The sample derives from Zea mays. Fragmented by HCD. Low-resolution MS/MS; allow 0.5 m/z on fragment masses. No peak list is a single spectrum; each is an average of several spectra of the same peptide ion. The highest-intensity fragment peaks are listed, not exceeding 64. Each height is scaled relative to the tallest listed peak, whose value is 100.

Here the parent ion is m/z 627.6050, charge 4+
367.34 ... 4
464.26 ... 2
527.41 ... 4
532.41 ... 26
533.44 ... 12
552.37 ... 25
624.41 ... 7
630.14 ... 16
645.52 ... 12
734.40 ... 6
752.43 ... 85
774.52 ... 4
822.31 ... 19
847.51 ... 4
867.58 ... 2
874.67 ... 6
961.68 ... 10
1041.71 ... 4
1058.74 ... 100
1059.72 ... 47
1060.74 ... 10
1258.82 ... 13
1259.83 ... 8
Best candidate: HGGAASAAELVTALSLPSTKLPFLR
Est. probability: 90%
Alternative assignments: none found
Modifications: none; Elemental formula: C113H187N31O33; Calculated mass: 2506.3908 Da; Bond coverage: 9 of 24; Residues the ladder does not order: H1-A7, A8-E9, V11-L14, S15-L16, T19-K20, P22-R25
Explained peaks:
367.34 ... 4 "n/a"
464.26 ... 2 "b6-NH3"
527.41 ... 4 "n/a"
532.41 ... 26 "y4"
533.44 ... 12 "n/a"
552.37 ... 25 "b7"
624.41 ... 7 "n/a"
630.14 ... 16 "y11++"
645.52 ... 12 "y5"
734.40 ... 6 "b9-H2O"
752.43 ... 85 "b9"
774.52 ... 4 "n/a"
822.31 ... 19 "y15++"
847.51 ... 4 "b10-H2O"
867.58 ... 2 "n/a"
874.67 ... 6 "y7"
961.68 ... 10 "y8"
1041.71 ... 4 "y9-NH3"
1058.74 ... 100 "y9"
1059.72 ... 47 "y9 isotope"
1060.74 ... 10 "n/a"
1258.82 ... 13 "y11"
1259.83 ... 8 "y11 isotope"